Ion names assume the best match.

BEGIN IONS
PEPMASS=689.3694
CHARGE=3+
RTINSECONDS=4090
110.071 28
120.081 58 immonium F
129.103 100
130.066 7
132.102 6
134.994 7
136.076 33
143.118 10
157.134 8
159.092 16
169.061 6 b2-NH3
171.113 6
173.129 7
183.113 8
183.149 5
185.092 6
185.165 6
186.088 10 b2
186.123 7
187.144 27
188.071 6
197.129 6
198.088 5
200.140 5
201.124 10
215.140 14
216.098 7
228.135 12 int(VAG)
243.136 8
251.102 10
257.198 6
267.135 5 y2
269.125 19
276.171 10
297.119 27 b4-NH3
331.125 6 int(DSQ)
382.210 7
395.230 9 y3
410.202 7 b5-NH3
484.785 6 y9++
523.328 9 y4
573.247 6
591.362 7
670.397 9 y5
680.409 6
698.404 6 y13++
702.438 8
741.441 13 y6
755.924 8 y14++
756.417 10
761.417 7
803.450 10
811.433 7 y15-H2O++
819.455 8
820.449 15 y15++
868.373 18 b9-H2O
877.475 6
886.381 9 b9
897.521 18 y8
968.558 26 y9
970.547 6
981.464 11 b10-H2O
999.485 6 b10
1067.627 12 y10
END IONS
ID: QGGALEDSQLVAGVAFKKTF [high]
Monoisotopic mass: 2065.0844 Da; Precursor error: +1.0 ppm; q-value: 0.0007; Protein's organism: Homo sapiens

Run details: Species listed for the study: Escherichia coli and Homo sapiens. Prep note: protease digestion skipped. MS2 spectra: HCD, acquired on Orbitrap Exploris 480.